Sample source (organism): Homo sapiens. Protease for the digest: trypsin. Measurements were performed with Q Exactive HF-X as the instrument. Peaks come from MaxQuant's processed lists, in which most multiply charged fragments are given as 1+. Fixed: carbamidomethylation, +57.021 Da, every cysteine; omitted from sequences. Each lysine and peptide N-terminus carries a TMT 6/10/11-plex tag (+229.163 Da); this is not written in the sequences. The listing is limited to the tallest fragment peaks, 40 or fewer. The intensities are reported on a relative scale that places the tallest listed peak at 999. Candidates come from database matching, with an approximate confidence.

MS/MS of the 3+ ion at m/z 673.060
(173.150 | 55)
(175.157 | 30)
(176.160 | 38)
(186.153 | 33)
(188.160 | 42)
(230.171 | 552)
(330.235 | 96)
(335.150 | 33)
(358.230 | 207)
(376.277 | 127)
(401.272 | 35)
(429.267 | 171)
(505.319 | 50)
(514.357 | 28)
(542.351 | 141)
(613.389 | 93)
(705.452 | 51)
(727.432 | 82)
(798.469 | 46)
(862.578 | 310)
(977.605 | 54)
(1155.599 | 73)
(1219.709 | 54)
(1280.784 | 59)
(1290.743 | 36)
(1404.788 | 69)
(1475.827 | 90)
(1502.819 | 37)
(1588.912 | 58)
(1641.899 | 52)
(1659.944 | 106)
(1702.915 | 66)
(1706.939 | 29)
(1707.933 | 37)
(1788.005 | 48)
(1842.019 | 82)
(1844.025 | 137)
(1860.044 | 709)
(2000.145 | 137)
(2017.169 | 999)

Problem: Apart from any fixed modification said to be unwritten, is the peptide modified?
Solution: Negative.

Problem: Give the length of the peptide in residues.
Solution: It has 12 residues.

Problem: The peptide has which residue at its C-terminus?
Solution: It is lysine (K).

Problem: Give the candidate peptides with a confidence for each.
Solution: QALANANQDKEK
Confidence: 0.99

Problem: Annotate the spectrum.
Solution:
parent: 2017.169
whole tag: 230.171
y3: 862.578
b1: 358.230
b2: 429.267
b3: 542.351
y1: 376.277
y11: 1659.944
a1: 330.235
b4: 613.389
y9: 1475.827
b5: 727.432
b9: 1155.599
y8: 1404.788
y10: 1588.912
y4: 977.605
y6: 1219.709
b11: 1641.899
y2: 505.319
b6: 798.469
y7: 1290.743
a2: 401.272
a3: 514.357

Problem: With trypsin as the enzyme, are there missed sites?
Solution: The number of missed sites is 1: after K10.

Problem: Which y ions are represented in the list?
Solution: y1, y2, y3, y4, y6, y7, y8, y9, y10 and y11.

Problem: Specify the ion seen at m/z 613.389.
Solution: At m/z 613.389 the ion is b4, which denotes the first 4 residues (QALA), charge 1+.

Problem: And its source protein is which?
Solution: Bridge-like lipid transfer protein family member 3A (BLTP3A, Q6BDS2), residues 1415 to 1426.